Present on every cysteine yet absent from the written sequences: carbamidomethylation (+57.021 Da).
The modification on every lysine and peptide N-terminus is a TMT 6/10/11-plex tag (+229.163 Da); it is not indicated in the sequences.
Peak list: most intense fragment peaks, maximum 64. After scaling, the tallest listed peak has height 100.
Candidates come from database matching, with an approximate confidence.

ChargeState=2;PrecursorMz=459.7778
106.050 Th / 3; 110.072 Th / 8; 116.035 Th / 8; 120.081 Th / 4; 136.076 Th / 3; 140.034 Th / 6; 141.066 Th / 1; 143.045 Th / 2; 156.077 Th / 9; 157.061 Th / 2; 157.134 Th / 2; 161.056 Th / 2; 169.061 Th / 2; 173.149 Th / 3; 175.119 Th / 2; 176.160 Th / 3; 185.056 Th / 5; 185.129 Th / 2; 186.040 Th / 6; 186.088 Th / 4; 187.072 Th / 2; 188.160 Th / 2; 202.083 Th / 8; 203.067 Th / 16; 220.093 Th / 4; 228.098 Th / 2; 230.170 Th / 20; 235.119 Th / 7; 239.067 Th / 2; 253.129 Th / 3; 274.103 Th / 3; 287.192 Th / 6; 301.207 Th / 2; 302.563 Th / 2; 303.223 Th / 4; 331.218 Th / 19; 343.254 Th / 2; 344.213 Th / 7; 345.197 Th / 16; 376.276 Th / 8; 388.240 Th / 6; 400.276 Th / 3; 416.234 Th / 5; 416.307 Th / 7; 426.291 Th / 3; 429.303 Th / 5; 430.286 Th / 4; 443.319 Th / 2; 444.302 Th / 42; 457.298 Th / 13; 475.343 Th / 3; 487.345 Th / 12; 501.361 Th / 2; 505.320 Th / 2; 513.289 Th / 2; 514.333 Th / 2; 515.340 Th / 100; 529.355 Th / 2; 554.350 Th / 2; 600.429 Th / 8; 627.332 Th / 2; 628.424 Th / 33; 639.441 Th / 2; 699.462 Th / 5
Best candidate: TLALANS
Confidence in the match: confident
PTMs: only the fixed ones; Molecular formula: C37[13C]4H72N9[15N]O13; Calculated mass: 917.5385 Da; Taxon: Mus musculus; Neutral mass: 917.541 Da
Explained peaks:
106.050 Th / 3 [y1]; 110.072 Th / 8 [?]; 116.035 Th / 8 [?]; 120.081 Th / 4 [?]; 136.076 Th / 3 [?]; 140.034 Th / 6 [?]; 141.066 Th / 1 [?]; 143.045 Th / 2 [?]; 156.077 Th / 9 [?]; 157.061 Th / 2 [?]; 157.134 Th / 2 [internal LA-CO]; 161.056 Th / 2 [?]; 169.061 Th / 2 [?]; 173.149 Th / 3 [?]; 175.119 Th / 2 [?]; 176.160 Th / 3 [?]; 185.056 Th / 5 [?]; 185.129 Th / 2 [internal LA]; 186.040 Th / 6 [?]; 186.088 Th / 4 [internal AN]; 187.072 Th / 2 [?]; 188.160 Th / 2 [?]; 202.083 Th / 8 [y2-H2O]; 203.067 Th / 16 [y2-NH3]; 220.093 Th / 4 [y2]; 228.098 Th / 2 [?]; 230.170 Th / 20 [tag ion]; 235.119 Th / 7 [?]; 239.067 Th / 2 [?]; 253.129 Th / 3 [?]; 274.103 Th / 3 [y3-NH3]; 287.192 Th / 6 [?]; 301.207 Th / 2 [?]; 302.563 Th / 2 [?]; 303.223 Th / 4 [a1]; 331.218 Th / 19 [b1]; 343.254 Th / 2 [?]; 344.213 Th / 7 [?]; 345.197 Th / 16 [?]; 376.276 Th / 8 [?]; 388.240 Th / 6 [?]; 400.276 Th / 3 [?]; 416.234 Th / 5 [?]; 416.307 Th / 7 [a2]; 426.291 Th / 3 [b2-H2O]; 429.303 Th / 5 [?]; 430.286 Th / 4 [?]; 443.319 Th / 2 [?]; 444.302 Th / 42 [b2]; 457.298 Th / 13 [?]; 475.343 Th / 3 [?]; 487.345 Th / 12 [a3]; 501.361 Th / 2 [?]; 505.320 Th / 2 [?]; 513.289 Th / 2 [?]; 514.333 Th / 2 [?]; 515.340 Th / 100 [b3]; 529.355 Th / 2 [?]; 554.350 Th / 2 [?]; 600.429 Th / 8 [a4]; 627.332 Th / 2 [?]; 628.424 Th / 33 [b4]; 639.441 Th / 2 [?]; 699.462 Th / 5 [b5]

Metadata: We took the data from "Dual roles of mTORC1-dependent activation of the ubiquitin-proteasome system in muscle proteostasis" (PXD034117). This one is from Mus musculus. Conditions of this sample: material: skeletal muscle. The sample was digested using trypsin. MS instrument: Q Exactive HF.